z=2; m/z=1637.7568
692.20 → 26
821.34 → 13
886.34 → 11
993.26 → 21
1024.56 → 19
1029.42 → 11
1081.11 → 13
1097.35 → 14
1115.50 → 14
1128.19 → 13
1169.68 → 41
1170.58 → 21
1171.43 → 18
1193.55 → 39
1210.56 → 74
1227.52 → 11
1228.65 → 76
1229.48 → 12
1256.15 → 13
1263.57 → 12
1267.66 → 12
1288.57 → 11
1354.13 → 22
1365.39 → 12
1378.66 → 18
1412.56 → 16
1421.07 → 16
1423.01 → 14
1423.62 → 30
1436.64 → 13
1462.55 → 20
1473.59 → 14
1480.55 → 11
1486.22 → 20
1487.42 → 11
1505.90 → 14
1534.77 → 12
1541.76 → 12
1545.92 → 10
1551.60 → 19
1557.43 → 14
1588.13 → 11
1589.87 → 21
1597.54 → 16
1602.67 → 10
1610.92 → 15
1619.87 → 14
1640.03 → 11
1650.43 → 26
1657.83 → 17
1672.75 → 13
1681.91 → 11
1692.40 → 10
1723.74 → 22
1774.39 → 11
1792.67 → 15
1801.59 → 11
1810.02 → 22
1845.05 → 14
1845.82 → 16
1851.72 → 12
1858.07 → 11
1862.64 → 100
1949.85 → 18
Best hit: AQETAGQAATGEIPSPDVQTEAETAESETEVK (prob. 0.90)
Chemical formula: C134H216N36O59; Error: -0.5 ppm; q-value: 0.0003; Precursor neutral mass: 3273.499 Da
Assigned peaks:
* 1862.64 = y17
* 1228.65 = b13
* 1210.56 = b13-H2O
* 1193.55 = y11
* 1423.62 = y13
* 692.20 = y6
* 1723.74 = b18
* 993.26 = y9
* 1551.60 = y14
* 1949.85 = y18
* 1412.56 = b15
* 1097.35 = b12-H2O
* 1473.59 = y29²⁺
* 1115.50 = b12
* 821.34 = y7
* 1851.72 = b19
* 1229.48 = b13 iso1

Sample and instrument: The proteins had been digested by trypsin. Which instrument and fragmentation? Orbitrap Fusion Lumos and CID. Fragments were measured at unit resolution, so match them within 0.5 m/z.